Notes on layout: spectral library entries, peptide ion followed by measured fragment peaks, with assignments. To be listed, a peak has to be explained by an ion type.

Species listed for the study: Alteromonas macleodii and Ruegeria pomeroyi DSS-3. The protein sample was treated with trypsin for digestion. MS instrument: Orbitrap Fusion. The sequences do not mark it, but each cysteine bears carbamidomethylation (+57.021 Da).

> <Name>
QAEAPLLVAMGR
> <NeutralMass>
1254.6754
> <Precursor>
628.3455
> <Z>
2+
# ProductMz;INTENSITY;annotation
158.0919;8;y1-NH3
171.1128;11;VA internal
172.1071;13;a2
175.1187;33;y1
182.0921;23;b2-H2O
183.0763;17;b2-NH3
183.1489;17;PL-CO internal
200.1023;16;b2
201.0866;14;AE internal
211.1437;19;PL internal
311.1348;20;b3-H2O
312.1179;24;b3-NH3
324.2275;10;PLL internal
329.1446;18;b3
363.1798;6;y3
382.1702;21;b4-H2O
383.1542;13;b4-NH3
400.1806;5;b4
428.7553;6;y8(2+)
434.2177;26;y4
480.2083;6;b5-NH3
533.2858;26;y5
593.2943;5;b6-NH3
619.3389;24;prec-H2O(2+)
646.3698;30;y6
759.4501;12;y7
856.5057;100;y8
927.5436;24;y9
1056.5874;32;y10
1127.6235;7;y11
Certainty: 99%

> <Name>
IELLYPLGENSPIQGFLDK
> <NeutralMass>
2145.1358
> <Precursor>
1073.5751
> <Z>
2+
# ProductMz;INTENSITY;annotation
183.1490;11;PL-CO internal
199.1798;5;LL-CO internal
211.1436;7;PL internal
215.1386;16;a2
227.1748;10;LL internal
243.1334;81;b2
249.1590;11;LY-CO internal
261.1226;3;YP internal
262.1396;9;y2
277.1540;16;LY internal
338.2073;7;b3-H2O
339.2037;5;PIQ internal
356.2170;100;b3
375.2233;7;y3
390.2375;10;LLY internal
397.2080;7;PLGE internal
441.3060;10;a4
469.3013;17;b4
511.2476;4;PLGEN internal
519.2807;24;ELLY internal
522.2907;3;y4
579.3132;11;y5
598.2805;6;PLGENS internal
604.3726;6;a5
632.3629;4;b5
690.3427;7;y6-NH3
707.3664;8;y6
757.8943;16;y14(2+)
758.3962;17;y14(2+) iso1
839.4244;10;y15(2+)
917.5081;28;y8
1004.5435;9;y9
1118.5803;9;y10
1247.6194;4;y11
1304.6434;22;y12
1417.7355;6;y13
1418.7393;6;y13 iso1
1496.7795;6;y14-H2O
1497.7579;11;y14-NH3
1514.7804;85;y14
1677.8431;16;y15
Certainty: 99%

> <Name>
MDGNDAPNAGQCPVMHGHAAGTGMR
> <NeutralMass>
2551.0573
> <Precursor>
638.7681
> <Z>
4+
# ProductMz;INTENSITY;annotation
175.1181;52;y1
247.0742;22;b2
283.1397;47;APN internal
287.0977;28;DGN internal
357.1561;11;CPV internal
497.7343;20;y10(2+)
521.2491;29;y5
563.2515;29;y11(2+)
587.1725;16;b6-NH3
592.2847;31;y6
604.1973;18;b6
650.2946;11;y19(3+)
650.6280;23;y19(3+) iso1
650.9565;31;y19(3+) iso2
661.3149;100;y13(2+)
732.8225;12;y14-NH3(2+)
741.3281;45;y14(2+)
796.8543;22;y15-NH3(2+)
800.3801;28;y8
833.8707;35;y16(2+)
857.4052;74;y9
869.3872;19;y17(2+)
926.4175;16;y18(2+)
974.9359;19;y19(2+)
975.4389;26;y19(2+) iso1
994.4528;43;y10
1125.5012;27;y11
1321.6267;27;y13
Certainty: 99%

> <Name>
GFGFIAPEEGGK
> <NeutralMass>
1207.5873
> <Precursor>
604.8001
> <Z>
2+
# ProductMz;INTENSITY;annotation
169.0967;2;AP internal
177.1019;77;a2
185.1283;2;IA internal
199.1073;3;PE-CO internal
204.1341;3;y2
205.0968;43;b2
227.1022;10;PE internal
261.1556;23;y3
262.1182;47;b3
298.1391;2;APE internal
308.6500;5;y6(2+)
318.1806;9;GFI internal
352.1652;2;FGF internal
356.1444;12;PEE internal
372.1868;9;y4-H2O
381.1912;26;a4
389.2176;2;GFIA internal
390.1972;23;y4
409.1862;9;b4
413.1660;4;PEEG internal
427.1817;4;APEE internal
470.1877;2;PEEGG internal
501.2293;4;y5-H2O
519.2403;6;y5
575.2963;2;b6-H2O
595.7952;4;prec-H2O(2+)
598.2824;8;y6-H2O
616.2924;100;y6
669.3185;7;y7-H2O
687.3290;84;y7
800.4133;41;y8
947.4819;5;y9
1004.5032;18;y10
Certainty: 99%